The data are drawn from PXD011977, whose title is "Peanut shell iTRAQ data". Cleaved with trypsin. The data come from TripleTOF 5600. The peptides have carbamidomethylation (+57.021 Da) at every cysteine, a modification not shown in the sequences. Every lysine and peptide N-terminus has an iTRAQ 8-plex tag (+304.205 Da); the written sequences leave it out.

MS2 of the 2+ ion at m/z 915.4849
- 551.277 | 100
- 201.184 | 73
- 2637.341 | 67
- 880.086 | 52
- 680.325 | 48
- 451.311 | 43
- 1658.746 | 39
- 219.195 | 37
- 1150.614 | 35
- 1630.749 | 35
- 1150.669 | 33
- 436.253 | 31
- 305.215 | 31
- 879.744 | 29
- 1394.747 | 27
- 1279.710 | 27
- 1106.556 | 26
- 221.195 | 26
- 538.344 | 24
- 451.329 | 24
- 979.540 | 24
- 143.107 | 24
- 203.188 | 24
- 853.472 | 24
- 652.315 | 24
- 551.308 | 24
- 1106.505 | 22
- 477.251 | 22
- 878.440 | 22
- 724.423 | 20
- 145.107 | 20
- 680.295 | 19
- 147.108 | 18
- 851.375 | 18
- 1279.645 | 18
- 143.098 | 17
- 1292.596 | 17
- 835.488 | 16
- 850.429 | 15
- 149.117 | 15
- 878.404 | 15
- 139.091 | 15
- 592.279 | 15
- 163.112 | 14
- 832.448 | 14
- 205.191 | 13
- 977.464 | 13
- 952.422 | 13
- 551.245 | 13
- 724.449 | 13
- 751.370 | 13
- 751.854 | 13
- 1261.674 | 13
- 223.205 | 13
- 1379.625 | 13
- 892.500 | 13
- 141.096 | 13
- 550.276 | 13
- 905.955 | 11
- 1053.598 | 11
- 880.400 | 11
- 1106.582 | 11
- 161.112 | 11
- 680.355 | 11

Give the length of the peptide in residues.
Its length is 10 residues.

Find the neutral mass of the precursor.
1828.955 Da, obtained as 2 × (m/z − 1.00728).

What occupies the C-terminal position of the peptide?
Lysine, written K.

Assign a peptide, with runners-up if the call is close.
{"MDEPTVEWSK": 0.99}

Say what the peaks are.
b1: 436.253
y1: 451.311
y2: 538.344
b2: 551.277
a3: 652.315
b3: 680.325
y3: 724.423
a5: 850.429
y4: 853.472
b5: 878.440
y6: 1053.598
b7: 1106.556
y8-H2O: 1261.674
b8: 1292.596
b9: 1379.625

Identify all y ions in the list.
y1, y2, y3, y4 and y6.

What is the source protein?
Tr-type G domain-containing protein (Ahy_B05g075259, A0A444Z0T7), residues 227 to 236 (other genes whose proteins hold it: 1).

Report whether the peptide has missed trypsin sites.
It has none.

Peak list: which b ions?
b1, b2, b3, b5, b7, b8 and b9.